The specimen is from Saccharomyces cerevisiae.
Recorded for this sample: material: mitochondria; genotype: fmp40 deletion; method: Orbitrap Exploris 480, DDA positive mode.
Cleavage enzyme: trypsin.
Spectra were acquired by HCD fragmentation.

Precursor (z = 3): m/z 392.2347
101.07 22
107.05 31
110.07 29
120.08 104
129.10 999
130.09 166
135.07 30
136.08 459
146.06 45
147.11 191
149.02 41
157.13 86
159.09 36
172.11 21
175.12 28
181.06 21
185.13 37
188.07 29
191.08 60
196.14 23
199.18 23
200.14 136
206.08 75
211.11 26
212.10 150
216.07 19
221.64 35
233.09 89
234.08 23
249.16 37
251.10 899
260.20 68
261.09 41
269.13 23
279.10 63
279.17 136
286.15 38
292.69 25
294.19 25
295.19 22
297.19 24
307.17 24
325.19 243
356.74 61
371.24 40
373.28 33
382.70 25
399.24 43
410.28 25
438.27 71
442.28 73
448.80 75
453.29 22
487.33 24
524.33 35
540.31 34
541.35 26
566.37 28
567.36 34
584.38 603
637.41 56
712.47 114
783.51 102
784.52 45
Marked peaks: y1-H2O = 129.10 | y1-NH3 = 130.09 | immonium Y = 136.08 | y1 = 147.11 | internal LA-CO = 157.13 | internal LA = 185.13 | internal AK = 200.14 | internal PN = 212.10 | a2 = 251.10 | y2 = 260.20 | b2-H2O = 261.09 | b2 = 279.10 | y5²⁺ = 292.69 | internal AKP = 297.19 | internal PNI = 325.19 | y6²⁺ = 356.74 | y3 = 373.28 | internal LAKP = 410.28 | internal PNIL = 438.27 | y8²⁺ = 448.80 | internal KPNI = 453.29 | y4 = 487.33 | y5 = 584.38 | y6 = 712.47 | y7 = 783.51
Rank 1: DYLAKPNILK
Conf.: 99%
Elemental formula: C55H91N13O15; Share of listed intensity explained: 75%; Bond coverage: 8 of 9; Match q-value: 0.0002; From protein: Large ribosomal subunit protein bL27m (MRP7, P12687); Organism: Saccharomyces cerevisiae; Measured neutral mass: 1173.682 Da